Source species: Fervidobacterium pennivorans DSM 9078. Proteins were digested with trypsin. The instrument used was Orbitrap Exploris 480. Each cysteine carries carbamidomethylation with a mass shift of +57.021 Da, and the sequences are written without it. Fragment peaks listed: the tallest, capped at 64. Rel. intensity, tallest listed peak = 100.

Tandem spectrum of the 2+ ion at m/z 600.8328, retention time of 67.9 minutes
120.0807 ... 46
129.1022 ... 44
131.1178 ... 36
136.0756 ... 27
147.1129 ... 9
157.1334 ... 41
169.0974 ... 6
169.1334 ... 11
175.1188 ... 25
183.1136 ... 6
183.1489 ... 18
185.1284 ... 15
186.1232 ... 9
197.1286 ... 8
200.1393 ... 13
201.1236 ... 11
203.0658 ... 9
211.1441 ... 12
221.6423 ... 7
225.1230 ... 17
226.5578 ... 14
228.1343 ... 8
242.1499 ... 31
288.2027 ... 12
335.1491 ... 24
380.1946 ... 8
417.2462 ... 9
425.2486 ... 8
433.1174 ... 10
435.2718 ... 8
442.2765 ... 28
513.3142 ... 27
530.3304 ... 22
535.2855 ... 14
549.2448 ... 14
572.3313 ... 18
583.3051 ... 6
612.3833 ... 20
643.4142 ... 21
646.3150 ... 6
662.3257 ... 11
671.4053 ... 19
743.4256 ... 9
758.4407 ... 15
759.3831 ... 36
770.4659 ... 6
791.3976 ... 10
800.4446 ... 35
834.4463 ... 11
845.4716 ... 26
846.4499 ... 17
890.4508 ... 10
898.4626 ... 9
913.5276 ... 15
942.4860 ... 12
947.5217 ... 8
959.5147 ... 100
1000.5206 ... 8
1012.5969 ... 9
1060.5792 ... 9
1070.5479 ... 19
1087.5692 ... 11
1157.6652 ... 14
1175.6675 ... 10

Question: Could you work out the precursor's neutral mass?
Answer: Evaluating 2 × (m/z − 1.00728) gives 1199.651 Da.

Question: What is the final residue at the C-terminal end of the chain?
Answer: Leucine or isoleucine, symbol L/I.

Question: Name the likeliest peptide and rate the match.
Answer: IQNSDILERL 0.99

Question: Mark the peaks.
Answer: y2 (288.2027); y3 (417.2462); y4 (530.3304); y5 (643.4142); y6 (758.4407); y7 (845.4716); y8 (959.5147); y9 (1087.5692); b2 (242.1499); b9++ (535.2855); y8-NH3 (942.4860); y9-NH3 (1070.5479); b2-NH3 (225.1230)

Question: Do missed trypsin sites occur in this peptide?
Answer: The sequence shows 1: after R9.